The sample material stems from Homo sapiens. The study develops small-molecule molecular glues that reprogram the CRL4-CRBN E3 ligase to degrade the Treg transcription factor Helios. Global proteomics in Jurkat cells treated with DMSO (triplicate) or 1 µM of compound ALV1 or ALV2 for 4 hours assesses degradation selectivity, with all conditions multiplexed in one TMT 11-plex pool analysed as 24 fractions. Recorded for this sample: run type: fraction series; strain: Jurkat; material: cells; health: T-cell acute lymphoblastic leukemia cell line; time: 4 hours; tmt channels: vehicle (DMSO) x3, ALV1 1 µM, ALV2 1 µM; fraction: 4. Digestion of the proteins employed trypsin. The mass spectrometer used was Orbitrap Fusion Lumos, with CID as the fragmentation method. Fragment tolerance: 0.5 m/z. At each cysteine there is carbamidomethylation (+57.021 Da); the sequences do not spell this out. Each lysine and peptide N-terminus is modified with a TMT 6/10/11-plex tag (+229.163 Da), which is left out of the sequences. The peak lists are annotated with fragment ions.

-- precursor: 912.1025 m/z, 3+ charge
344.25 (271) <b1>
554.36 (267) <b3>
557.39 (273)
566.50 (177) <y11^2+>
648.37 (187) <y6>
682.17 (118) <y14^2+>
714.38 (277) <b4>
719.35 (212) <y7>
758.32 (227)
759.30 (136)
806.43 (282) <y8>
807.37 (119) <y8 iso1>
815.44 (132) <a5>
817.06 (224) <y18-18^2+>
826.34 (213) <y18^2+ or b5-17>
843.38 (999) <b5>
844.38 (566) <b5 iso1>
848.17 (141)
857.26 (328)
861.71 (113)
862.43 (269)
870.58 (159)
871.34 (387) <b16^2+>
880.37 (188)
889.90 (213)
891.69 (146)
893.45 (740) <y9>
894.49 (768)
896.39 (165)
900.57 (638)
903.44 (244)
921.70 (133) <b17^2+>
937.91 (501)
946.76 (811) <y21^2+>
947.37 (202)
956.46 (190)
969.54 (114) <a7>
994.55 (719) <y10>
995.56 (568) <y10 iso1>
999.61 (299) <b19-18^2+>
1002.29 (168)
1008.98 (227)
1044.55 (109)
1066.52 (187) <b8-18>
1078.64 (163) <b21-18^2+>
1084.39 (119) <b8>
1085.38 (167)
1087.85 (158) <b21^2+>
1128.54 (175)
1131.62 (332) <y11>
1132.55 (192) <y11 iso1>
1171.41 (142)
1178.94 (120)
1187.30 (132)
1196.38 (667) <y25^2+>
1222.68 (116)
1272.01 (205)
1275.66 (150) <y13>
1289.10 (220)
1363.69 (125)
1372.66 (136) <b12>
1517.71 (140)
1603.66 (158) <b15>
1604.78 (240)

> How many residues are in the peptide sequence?
It has 26 residues.

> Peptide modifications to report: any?
No, there is none to report.

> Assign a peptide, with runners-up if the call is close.
NPLCEPGSSGGSSGSHTSSASVTSVR
Conf.: 99%
Could also be: none close